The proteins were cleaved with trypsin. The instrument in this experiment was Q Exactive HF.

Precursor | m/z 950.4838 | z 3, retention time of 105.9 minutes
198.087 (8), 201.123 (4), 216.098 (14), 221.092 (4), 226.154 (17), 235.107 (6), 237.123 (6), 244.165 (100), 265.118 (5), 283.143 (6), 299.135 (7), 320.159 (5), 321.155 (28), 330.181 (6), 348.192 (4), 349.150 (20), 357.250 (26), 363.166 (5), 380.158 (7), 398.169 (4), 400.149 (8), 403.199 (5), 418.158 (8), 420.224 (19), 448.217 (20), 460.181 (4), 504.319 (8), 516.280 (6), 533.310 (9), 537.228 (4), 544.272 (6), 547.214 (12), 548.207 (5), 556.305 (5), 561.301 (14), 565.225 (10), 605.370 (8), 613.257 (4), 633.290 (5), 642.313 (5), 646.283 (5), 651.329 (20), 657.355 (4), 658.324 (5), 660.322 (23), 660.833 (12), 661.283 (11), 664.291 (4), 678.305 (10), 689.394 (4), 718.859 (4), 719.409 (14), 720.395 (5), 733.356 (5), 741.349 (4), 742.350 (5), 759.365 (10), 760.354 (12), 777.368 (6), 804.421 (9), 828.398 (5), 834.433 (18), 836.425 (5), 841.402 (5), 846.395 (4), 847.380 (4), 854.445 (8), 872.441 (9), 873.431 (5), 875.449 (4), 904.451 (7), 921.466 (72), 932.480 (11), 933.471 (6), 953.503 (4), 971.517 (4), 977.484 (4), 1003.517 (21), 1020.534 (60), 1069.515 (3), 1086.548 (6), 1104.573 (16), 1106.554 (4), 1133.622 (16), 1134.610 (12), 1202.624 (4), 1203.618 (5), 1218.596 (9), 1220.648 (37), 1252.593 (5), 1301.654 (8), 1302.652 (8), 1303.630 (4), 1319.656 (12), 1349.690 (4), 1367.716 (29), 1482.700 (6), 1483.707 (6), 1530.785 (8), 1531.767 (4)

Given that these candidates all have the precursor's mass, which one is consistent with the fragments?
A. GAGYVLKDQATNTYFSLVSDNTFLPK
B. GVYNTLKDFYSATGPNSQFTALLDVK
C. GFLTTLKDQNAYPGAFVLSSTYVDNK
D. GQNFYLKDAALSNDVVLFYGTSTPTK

GAGYVLKDQATNTYFSLVSDNTFLPK, labeled A. Count the b and y ions that match: 26 for A, 3 for B, 1 for C and 1 for D.

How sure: 0.99
What each peak is:
- int. TN-H2O, 198.087
- int. SL, 201.123
- int. TN, 216.098
- int. GY, 221.092
- y2-H2O, 226.154
- int. FS, 235.107
- int. TY-CO, 237.123
- y2, 244.165
- int. TY, 265.118
- int. GYV, 320.159
- a4, 321.155
- int. FSL-H2O, 330.181
- int. FSL, 348.192
- b4, 349.150
- y3, 357.250
- int. NTF, 363.166
- int. YFS-H2O, 380.158
- int. YFS, 398.169
- int. SDNT, 418.158
- a5, 420.224
- b5, 448.217
- y4, 504.319
- a6, 533.310
- b11-NH3++, 544.272
- b6, 561.301
- y5, 605.370
- b13-H2O++, 651.329
- b13++, 660.322
- b7, 689.394
- y6, 719.409
- b14-NH3++, 733.356
- b8, 804.421
- y7, 834.433
- y15++, 873.431
- y8-NH3, 904.451
- y8, 921.466
- b9, 932.480
- b10, 1003.517
- y9, 1020.534
- b11-H2O, 1086.548
- b11, 1104.573
- y10, 1133.622
- y11-H2O, 1202.624
- y11-NH3, 1203.618
- b12, 1218.596
- y11, 1220.648
- b13-H2O, 1301.654
- b13-H2O isotope, 1302.652
- b24++, 1303.630
- b13, 1319.656
- y12-H2O, 1349.690
- y12, 1367.716
- b14, 1482.700
- b14 isotope, 1483.707
- y13, 1530.785